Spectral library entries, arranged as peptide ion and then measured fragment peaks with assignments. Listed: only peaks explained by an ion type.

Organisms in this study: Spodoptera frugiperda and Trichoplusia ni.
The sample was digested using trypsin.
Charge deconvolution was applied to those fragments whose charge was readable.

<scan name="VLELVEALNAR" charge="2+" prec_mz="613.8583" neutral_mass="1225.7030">
<mzs>185.165 213.160 342.207 544.324 673.364 772.428 885.518 1014.542 1127.644</mzs>
<intensities>44 44 34 26 100 77 58 40 28</intensities>
<ann>"a2" "b2" "b3" "y5" "y6" "y7" "y8" "y9" "y10"</ann>
</scan>
Assignment confidence: high, 99%

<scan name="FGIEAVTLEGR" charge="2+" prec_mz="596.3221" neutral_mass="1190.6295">
<mzs>120.081 143.118 171.113 175.119 205.097 215.139 232.141 243.134 300.156 314.172 318.183 361.184 474.266 575.315 674.384 745.422 856.448 874.464 987.546 1044.572</mzs>
<intensities>23 3 3 3 16 3 10 7 3 6 8 6 10 49 57 75 16 100 7 31</intensities>
<ann>"immonium F" "internal GI-CO" "internal GI" "y1" "b2" "internal TL" "y2" "internal IE" "internal GIE" "internal IEA" "b3" "y3" "y4" "y5" "y6" "y7" "y8-H2O" "y8" "y9" "y10"</ann>
</scan>
Assignment confidence: high, 99%

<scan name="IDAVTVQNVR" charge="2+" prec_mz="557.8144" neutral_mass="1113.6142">
<mzs>143.118 158.092 171.113 175.119 187.071 201.123 229.118 243.109 272.160 274.187 286.139 300.155 342.177 371.201 371.232 388.231 499.264 516.289 615.357 699.379 716.404 815.473 886.510 1001.537</mzs>
<intensities>14 4 5 28 6 27 78 4 4 4 4 47 3 3 3 7 6 22 26 4 100 26 38 31</intensities>
<ann>"internal AV-CO" "y1-NH3" "internal AV" "y1" "internal DA" "a2" "b2" "internal QN" "a3" "y2" "internal DAV" "b3" "internal VQN" "y3-NH3" "internal AVTV" "y3" "y4-NH3" "y4" "y5" "y6-NH3" "y6" "y7" "y8" "y9"</ann>
</scan>
Assignment confidence: high, 99%

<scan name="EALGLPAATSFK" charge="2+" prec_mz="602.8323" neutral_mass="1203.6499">
<mzs>129.102 130.086 147.113 171.112 173.091 183.076 201.087 268.164 296.161 343.201 353.182 371.193 381.212 482.260 553.294 721.389 891.494 1004.585</mzs>
<intensities>7 2 7 2 7 2 19 2 9 2 13 6 3 4 3 100 27 12</intensities>
<ann>"y1-H2O" "y1-NH3" "y1" "internal LG" "a2" "b2-H2O" "b2" "internal GLP" "b3-H2O" "a4" "b4-H2O" "b4" "y3" "y4" "y5" "y7" "y9" "y10"</ann>
</scan>
Assignment confidence: high, 99%

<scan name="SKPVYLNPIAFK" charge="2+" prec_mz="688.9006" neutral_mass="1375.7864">
<mzs>120.081 129.102 130.085 136.076 147.113 169.134 197.128 198.124 216.135 282.182 294.181 360.192 365.218 396.224 473.275 575.357 672.369 802.484 965.548 1064.619 1161.668</mzs>
<intensities>3 55 2 3 7 29 18 7 13 4 7 11 3 4 2 28 3 24 66 11 100</intensities>
<ann>"immonium F" "y1-H2O" "y1-NH3" "immonium Y" "y1" "internal PV-CO" "internal PV" "b2-H2O" "b2" "internal PIA" "y2" "internal PVY" "y3" "internal NPIA" "internal PVYL" "y5" "y6-NH3" "y7" "y8" "y9" "y10"</ann>
</scan>
Assignment confidence: high, 99%